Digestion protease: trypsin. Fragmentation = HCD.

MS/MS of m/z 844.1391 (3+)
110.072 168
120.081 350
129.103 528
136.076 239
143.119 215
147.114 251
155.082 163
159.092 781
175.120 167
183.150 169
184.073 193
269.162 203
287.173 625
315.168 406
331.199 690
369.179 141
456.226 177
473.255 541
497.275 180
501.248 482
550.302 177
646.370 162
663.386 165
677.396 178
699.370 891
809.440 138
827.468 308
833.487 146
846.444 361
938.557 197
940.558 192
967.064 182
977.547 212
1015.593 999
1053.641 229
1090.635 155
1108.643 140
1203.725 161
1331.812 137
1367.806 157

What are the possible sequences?
#1 GSGIWPGPLGQLSNILLKPEAAPSK [secure]

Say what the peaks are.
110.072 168 unassigned
120.081 350 unassigned
129.103 528 y1-18
136.076 239 unassigned
143.119 215 unassigned
147.114 251 y1
155.082 163 internal PG
159.092 781 imm W
175.120 167 unassigned
183.150 169 unassigned
184.073 193 b3-18
269.162 203 unassigned
287.173 625 a4
315.168 406 b4
331.199 690 y3
369.179 141 internal PEAA
456.226 177 unassigned
473.255 541 a5
497.275 180 unassigned
501.248 482 b5
550.302 177 internal PGPLGQ
646.370 162 unassigned
663.386 165 unassigned
677.396 178 unassigned
699.370 891 y7
809.440 138 unassigned
827.468 308 y8
833.487 146 y16(2+)
846.444 361 unassigned
938.557 197 y18(2+)
940.558 192 y9
967.064 182 y19(2+)
977.547 212 unassigned
1015.593 999 y20(2+)
1053.641 229 y10
1090.635 155 unassigned
1108.643 140 y21(2+)
1203.725 161 unassigned
1331.812 137 unassigned
1367.806 157 y13

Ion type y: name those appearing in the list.
y1, y3, y7, y8, y9, y10, y13, y16, y18, y19, y20 and y21.

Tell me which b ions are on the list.
b4 and b5.

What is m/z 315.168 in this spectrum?
m/z 315.168, ion b4, the first 4 residues (GSGI), charge 1+.